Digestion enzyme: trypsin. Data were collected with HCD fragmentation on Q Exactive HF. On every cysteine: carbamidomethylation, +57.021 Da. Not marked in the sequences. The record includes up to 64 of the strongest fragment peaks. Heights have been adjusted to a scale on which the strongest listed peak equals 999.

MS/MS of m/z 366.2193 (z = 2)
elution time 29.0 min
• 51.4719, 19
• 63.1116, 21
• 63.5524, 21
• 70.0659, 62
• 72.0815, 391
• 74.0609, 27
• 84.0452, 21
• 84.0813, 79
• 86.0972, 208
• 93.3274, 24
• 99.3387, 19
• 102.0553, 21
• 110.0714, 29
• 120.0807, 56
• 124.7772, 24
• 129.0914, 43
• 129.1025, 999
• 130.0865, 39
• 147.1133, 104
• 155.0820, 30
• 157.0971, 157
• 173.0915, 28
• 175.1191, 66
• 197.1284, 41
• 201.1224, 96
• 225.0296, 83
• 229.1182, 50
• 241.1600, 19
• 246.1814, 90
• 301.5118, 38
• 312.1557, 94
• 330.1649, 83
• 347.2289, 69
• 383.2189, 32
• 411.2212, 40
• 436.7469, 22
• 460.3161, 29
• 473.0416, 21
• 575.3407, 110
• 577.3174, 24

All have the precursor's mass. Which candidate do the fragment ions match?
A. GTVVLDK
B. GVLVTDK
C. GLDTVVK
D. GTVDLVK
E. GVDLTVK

GVDLTVK, candidate E.

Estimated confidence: 0.99
Peak identities: 147.1133: y1; 246.1814: y2; 347.2289: y3; 460.3161: y4; 575.3407: y5; 157.0971: b2; 130.0865: y1-NH3; 129.1025: a2; 201.1224: internal TV; 229.1182: internal DL; 312.1557: internal DLT-H2O; 330.1649: internal DLT; 72.0815: imm(V); 74.0609: imm(T); 84.0813: imm(K-NH3); 86.0972: imm(L/I)